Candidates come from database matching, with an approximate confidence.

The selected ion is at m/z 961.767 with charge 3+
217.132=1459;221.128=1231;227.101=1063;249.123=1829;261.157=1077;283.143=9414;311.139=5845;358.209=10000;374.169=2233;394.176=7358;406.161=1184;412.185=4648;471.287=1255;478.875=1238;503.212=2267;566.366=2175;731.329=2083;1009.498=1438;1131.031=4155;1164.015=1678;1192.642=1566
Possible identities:
1. YFTFPFEEIDFSM[+15.9949]EESM[+15.9949]IHLPNK, 0.60
Explained peaks:
- 261.157: y2
- 358.209: y3
- 471.287: y4
- 311.139: b2
- 412.185: b3
- 394.176: b3-H2O
- 283.143: a2
- 221.128: internal FT-CO
- 249.123: internal FT
- 374.169: internal PFE
- 406.161: internal FEE
- 503.212: internal PFEE

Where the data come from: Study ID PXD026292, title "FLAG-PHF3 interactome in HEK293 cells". The biological source of the sample is Homo sapiens. The study identifies PHF3 as a reader of the phosphorylated RNA polymerase II C-terminal domain and a regulator of transcription and mRNA stability. This dataset maps the PHF3 interactome: FLAG-tagged PHF3 was transiently expressed in HEK293T cells and immunoprecipitated with anti-FLAG beads, with empty-vector immunoprecipitations as controls, across several independent experiments. Recorded for this sample: strain: HEK293T; material: cells (anti-FLAG immunoprecipitate); time: 48 h after transfection; extract: glycine eluate, trypsin digest. Peptides were generated by digestion with trypsin. The measurements used Q Exactive as the mass spectrometer and HCD for fragmentation.